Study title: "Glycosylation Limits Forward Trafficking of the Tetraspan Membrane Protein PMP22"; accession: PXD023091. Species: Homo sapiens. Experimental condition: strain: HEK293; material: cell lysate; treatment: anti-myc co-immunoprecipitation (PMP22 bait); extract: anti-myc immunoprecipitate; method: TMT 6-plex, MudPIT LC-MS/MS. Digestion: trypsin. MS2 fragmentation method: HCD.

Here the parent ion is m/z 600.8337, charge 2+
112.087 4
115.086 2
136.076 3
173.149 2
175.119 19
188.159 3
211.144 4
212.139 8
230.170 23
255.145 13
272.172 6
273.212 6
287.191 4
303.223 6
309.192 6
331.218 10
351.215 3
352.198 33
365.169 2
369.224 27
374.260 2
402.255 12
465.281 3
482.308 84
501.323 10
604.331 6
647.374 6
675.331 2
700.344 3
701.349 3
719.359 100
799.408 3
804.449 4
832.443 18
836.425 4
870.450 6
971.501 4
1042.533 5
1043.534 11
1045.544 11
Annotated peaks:
mz,ion
719.359,b5+
482.308,y4+
352.198,y3-NH3+
369.224,y3+
230.170,cleaved tag
175.119,y1+
832.443,b6+
255.145,y2-NH3+
402.255,b2+
331.218,b1+
501.323,b3+
303.223,a1+
272.172,y2+
870.450,y8+
604.331,b4+
211.144,IP internal
112.087,imm(R-NH3)
804.449,a6+
465.281,y4-NH3+
701.349,b5-H2O+
799.408,y7+
351.215,y3-H2O+
700.344,y6+
374.260,a2+
Matches:
  [+229.1629]-TAVCDIPPR [0.99]
Calculated monoisotopic mass: 1199.6535 Da
Mass error: -0.6 ppm
Intensity explained: 83%
Backbone bonds with an ion: 8 of 8
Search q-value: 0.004
Order taken from the database: none